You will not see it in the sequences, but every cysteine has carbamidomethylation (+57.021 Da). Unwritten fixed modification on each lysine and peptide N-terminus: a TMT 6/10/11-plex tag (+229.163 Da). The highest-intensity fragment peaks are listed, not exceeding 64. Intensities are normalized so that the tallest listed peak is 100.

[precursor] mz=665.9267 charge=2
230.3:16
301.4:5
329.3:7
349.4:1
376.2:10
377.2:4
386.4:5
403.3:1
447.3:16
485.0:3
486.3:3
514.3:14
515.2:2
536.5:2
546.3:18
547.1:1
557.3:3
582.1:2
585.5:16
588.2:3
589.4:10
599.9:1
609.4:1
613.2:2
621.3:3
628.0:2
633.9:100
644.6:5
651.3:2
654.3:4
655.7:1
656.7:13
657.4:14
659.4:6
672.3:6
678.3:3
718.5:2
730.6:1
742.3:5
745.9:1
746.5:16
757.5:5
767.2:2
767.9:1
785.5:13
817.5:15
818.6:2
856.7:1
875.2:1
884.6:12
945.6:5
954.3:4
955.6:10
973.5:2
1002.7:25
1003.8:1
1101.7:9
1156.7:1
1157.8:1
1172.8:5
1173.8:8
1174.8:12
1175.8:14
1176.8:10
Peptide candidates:
1. VGQASIVAK - 99%
Mods: only the fixed ones
Chemical formula: C54[13C]8H109N13[15N]2O16
Monoisotopic mass: 1329.8386 Da
Precursor mass error: +0.2 ppm
Cleavages seen: 8 of 8
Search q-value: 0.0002
From protein: mannose-6-phosphate isomerase (PAPYR_4261, A0ABQ8UM57)
Location: 16-24
Precursor neutral mass: 1329.839 Da
Peaks accounted for:
376.2: y1
447.3: y2
546.3: y3
659.4: y4
746.5: y5
817.5: y6
945.6: y7
1002.7: y8
329.3: b1
386.4: b2
514.3: b3
585.5: b4
672.3: b5
785.5: b6
884.6: b7
955.6: b8
654.3: b5-H2O
301.4: a1
486.3: a3
557.3: a4
757.5: a6
656.7: precursor-H2O 2+
515.2: b3 13C
547.1: y3 13C
818.6: y6 13C
1003.8: y8 13C

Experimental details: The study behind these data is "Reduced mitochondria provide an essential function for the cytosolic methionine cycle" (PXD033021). Biological source: Paratrimastix pyriformis. Experimental condition: material: cells; tmt channels: differential centrifugation subcellular fractions (LOPIT). Protein digestion was performed with trypsin. The instrument was Orbitrap Fusion, and the fragmentation method was CID. Fragment tolerance: 0.5 m/z.